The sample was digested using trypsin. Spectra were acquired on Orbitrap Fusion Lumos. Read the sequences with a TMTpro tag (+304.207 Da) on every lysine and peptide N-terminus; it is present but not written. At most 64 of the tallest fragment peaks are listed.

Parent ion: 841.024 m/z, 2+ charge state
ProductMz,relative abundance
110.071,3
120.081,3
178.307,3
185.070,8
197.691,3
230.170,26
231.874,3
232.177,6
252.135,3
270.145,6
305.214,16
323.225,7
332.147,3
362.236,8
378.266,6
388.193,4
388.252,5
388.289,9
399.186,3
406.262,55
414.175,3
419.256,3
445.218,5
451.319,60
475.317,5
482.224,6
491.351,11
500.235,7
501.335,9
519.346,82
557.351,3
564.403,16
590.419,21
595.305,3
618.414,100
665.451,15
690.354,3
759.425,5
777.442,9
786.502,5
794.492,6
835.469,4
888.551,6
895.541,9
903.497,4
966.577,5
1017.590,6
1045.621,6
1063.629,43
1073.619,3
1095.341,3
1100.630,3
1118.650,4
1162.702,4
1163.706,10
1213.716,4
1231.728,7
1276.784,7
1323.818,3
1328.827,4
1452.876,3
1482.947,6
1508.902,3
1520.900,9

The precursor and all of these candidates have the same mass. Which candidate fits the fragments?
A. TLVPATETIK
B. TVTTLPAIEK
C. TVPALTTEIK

Choice A, TLVPATETIK. b and y ion matches: 12 for A, 2 for B and 6 for C.

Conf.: almost certain, 99%
Identified fragments:
618.414  b3
519.346  b2
451.319  y1
406.262  b1
1063.629  y7
590.419  a3
305.214  cleaved tag
564.403  y2
665.451  y3
491.351  a2
501.335  b2-H2O
895.541  y5
500.235  int PATET
270.145  int PAT
794.492  y4
378.266  a1
1045.621  y7-H2O
786.502  b5
966.577  y6
1162.702  y8
399.186  int PATE
332.147  int TET
252.135  int PAT-H2O